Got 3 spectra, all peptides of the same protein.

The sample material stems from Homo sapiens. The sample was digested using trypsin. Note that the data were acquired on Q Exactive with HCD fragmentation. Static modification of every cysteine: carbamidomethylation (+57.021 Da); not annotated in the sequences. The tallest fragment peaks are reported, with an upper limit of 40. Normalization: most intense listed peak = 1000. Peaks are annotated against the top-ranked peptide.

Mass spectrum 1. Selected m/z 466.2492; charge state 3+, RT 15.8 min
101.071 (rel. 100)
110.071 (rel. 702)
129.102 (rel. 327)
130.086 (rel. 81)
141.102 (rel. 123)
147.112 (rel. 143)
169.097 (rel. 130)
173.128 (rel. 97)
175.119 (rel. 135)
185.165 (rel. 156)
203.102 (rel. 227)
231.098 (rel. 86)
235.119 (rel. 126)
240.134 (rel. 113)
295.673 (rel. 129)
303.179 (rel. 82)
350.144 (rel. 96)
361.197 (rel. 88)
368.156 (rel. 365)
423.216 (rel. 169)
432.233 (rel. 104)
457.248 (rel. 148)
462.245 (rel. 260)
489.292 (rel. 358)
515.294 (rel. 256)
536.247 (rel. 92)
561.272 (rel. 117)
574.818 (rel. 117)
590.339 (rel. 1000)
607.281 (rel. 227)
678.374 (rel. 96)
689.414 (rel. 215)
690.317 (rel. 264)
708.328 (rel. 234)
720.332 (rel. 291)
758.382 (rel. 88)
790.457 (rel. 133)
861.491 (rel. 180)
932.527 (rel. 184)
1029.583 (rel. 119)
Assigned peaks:
- 147.112: y1
- 489.292: y3
- 590.339: y4
- 295.673: y4++
- 689.414: y5
- 790.457: y6
- 861.491: y7
- 932.527: y8
- 1029.583: y9
- 515.294: y9++
- 231.098: b2
- 368.156: b3
- 536.247: b5
- 607.281: b6
- 708.328: b7
- 129.102: y1-H2O
- 130.086: y1-NH3
- 574.818: y10-H2O++
- 350.144: b3-H2O
- 690.317: b7-H2O
- 203.102: a2
- 141.102: int PA-CO
- 169.097: int PA
- 235.119: int HP
- 240.134: int PAA
- 110.071: imm(H)
Candidate sequences:
1. TEHPAATVTWRK | confident, 99%

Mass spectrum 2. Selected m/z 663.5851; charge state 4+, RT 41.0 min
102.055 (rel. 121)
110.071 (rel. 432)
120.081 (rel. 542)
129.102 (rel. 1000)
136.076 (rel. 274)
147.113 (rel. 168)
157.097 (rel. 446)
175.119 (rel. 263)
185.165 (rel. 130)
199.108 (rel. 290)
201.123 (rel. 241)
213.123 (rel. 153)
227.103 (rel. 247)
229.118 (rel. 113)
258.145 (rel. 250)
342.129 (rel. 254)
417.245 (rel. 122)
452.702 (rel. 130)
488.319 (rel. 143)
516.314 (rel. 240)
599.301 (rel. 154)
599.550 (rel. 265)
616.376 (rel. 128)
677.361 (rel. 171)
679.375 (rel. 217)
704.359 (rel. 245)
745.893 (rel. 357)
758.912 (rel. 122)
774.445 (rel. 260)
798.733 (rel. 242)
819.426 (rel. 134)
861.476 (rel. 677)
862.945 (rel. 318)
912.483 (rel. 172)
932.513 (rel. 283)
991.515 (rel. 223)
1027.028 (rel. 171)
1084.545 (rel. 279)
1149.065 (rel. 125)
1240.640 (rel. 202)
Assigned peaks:
- 175.119: y1
- 488.319: y4
- 616.376: y5
- 774.445: y7
- 861.476: y8
- 932.513: y9
- 1240.640: y12
- 677.361: y13++
- 745.893: y14++
- 819.426: y15++
- 862.945: y16++
- 912.483: y17++
- 991.515: y19++
- 1027.028: y20++
- 1084.545: y21++
- 1149.065: y22++
- 798.733: y23+++
- 599.301: y23++++
- 157.097: b2
- 258.145: b3
- 129.102: a2
- 199.108: int TP
- 201.123: int VT
- 227.103: int PE
- 342.129: int PED
- 102.055: imm(E)
- 110.071: imm(H)
- 120.081: imm(F)
- 599.550: y23++++ M+1
Candidate sequences:
1. GVTPEDAGTVSFHLGNHASSAQLTVR | confident, 99%

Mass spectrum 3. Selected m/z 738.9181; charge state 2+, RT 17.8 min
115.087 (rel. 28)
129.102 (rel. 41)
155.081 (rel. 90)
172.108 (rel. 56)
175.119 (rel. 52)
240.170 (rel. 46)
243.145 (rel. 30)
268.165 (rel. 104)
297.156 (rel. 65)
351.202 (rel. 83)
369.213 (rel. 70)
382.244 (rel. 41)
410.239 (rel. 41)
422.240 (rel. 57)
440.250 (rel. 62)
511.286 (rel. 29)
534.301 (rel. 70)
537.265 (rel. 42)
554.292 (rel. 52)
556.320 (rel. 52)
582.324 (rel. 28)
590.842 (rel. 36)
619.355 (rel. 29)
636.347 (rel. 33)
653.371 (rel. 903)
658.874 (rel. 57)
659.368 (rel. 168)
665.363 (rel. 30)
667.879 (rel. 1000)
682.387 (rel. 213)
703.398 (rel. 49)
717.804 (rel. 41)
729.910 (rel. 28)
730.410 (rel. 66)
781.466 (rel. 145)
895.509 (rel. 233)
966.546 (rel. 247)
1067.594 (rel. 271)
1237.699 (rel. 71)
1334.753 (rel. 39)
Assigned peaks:
- 175.119: y1
- 556.320: y6
- 653.371: y7
- 781.466: y8
- 895.509: y9
- 966.546: y10
- 1067.594: y11
- 534.301: y11++
- 590.842: y12++
- 1237.699: y13
- 619.355: y13++
- 1334.753: y14
- 667.879: y14++
- 703.398: y15++
- 297.156: b4
- 410.239: b5
- 511.286: b6
- 582.324: b7
- 636.347: y7-NH3
- 658.874: y14-H2O++
- 659.368: y14-NH3++
- 115.087: a2
- 382.244: a5
- 729.910: prec-H2O++
- 730.410: prec-NH3++
- 155.081: int PG
- 243.145: int NK
- 268.165: int PGL
- 369.213: int PGLT
- 440.250: int PGLTA
- 554.292: int PGLTAN
Candidate sequences:
1. AAPGLTANKPPAAAAR | confident, 99%

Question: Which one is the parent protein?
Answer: Obscurin (OBSCN, Q5VST9).